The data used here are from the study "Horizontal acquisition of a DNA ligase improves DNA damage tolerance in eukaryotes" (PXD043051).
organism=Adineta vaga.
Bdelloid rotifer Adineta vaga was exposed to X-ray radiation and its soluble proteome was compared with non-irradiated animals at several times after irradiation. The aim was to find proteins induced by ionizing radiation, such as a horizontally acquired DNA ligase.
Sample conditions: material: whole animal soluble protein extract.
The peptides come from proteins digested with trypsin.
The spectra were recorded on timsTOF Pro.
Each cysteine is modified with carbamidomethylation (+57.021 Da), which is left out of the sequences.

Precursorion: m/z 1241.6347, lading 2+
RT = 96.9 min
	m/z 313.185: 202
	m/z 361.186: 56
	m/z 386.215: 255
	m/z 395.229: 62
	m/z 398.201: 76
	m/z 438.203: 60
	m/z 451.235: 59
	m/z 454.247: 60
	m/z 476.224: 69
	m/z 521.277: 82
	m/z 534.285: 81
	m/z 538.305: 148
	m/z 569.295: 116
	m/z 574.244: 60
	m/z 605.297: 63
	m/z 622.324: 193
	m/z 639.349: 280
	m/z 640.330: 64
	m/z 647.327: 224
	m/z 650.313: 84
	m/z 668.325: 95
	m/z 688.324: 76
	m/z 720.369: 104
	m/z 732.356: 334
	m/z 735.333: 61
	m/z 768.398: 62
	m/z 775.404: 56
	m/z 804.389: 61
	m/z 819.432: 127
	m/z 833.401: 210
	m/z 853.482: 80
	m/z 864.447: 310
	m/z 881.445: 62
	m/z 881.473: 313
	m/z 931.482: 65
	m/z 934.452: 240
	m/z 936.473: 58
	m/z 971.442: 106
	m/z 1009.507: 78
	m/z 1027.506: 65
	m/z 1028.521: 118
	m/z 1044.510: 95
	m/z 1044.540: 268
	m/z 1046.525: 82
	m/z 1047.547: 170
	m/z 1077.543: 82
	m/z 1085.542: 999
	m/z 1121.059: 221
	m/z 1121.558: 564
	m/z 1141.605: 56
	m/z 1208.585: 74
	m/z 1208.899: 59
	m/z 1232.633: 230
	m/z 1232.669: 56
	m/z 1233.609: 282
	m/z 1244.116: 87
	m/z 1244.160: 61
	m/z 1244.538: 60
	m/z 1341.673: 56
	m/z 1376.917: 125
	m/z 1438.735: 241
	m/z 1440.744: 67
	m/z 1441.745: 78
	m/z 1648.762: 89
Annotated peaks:
* 386.215 = y(3) +PNR
* 647.327 = y(5) +NF
* 833.401 = y(6) +W
* 934.452 = y(7) +T
* 1047.547 = y(8) +I
* 1341.673 = y(10) +FF
* 1438.735 = y(11) +P
* 1085.542 = y(18)^2
* 1121.059 = y(19)^2 +A
* 313.185 = b(3) +QIA
* 538.305 = b(6) +PGA
* 639.349 = b(7) +T
* 768.398 = b(8) +E
* 881.473 = b(9) +L
* 1044.540 = b(10) +Y
* 1141.605 = b(11) +P
* 1028.521 = y(17)-NH3^2
* 521.277 = b(6)-NH3
* 622.324 = b(7)-NH3
* 864.447 = b(9)-NH3
* 1027.506 = b(10)-NH3
* 853.482 = a(9)
* 1232.633 = parent-H2O^2
* 569.295 = int. PGATEL
* 1121.558 = y(19)^2 isotope
Peptide matches:
1. QIAPGATELYPFFITWNFPNR (confident, 99%)
Mods: none | Molecular formula: C120H168N28O30 | Monoisotopic mass: 2481.2481 Da | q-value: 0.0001 | Neutral mass: 2481.255 Da